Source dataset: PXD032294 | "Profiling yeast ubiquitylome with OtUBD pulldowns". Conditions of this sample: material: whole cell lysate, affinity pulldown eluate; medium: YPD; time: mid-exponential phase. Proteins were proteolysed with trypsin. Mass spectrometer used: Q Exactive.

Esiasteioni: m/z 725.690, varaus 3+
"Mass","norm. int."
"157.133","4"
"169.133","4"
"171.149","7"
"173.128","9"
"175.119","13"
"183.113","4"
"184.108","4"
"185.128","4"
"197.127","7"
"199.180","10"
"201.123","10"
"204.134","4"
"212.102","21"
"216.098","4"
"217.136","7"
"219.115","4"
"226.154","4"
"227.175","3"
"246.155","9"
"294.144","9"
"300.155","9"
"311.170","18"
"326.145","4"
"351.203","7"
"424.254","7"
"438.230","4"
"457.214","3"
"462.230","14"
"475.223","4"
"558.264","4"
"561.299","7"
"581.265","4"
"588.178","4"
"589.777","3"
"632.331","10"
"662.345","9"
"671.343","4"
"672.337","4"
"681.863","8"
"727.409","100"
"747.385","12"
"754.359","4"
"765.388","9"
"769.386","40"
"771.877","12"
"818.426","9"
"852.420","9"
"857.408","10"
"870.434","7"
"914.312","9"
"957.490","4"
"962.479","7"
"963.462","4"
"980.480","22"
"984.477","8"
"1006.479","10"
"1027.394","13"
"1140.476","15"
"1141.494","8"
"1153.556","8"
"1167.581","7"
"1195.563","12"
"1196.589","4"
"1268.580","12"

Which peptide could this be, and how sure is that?
KPFSFGTSQPNNTPSFSFGK (prob. 99%)

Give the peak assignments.
769.386 = y7; 980.480 = b9; 1195.563 = y11; 747.385 = b7-H2O; 765.388 = b7; 852.420 = b8; 984.477 = y9; 962.479 = b9-H2O; 351.203 = y3; 870.434 = y8; 204.134 = y2; 226.154 = b2; 438.230 = y4; 672.337 = y6; 963.462 = b9-NH3; 326.145 = internal PNN; 589.777 = y11-NH3 2+

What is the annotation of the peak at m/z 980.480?
The peak at m/z 980.480 is b9: the first 9 residues (KPFSFGTSQ), charge 1+.

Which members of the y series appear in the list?
y2, y3, y4, y6, y7, y8, y9 and y11.

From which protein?
Nucleoporin NUP2 (NUP2, P32499), residues 509 to 528.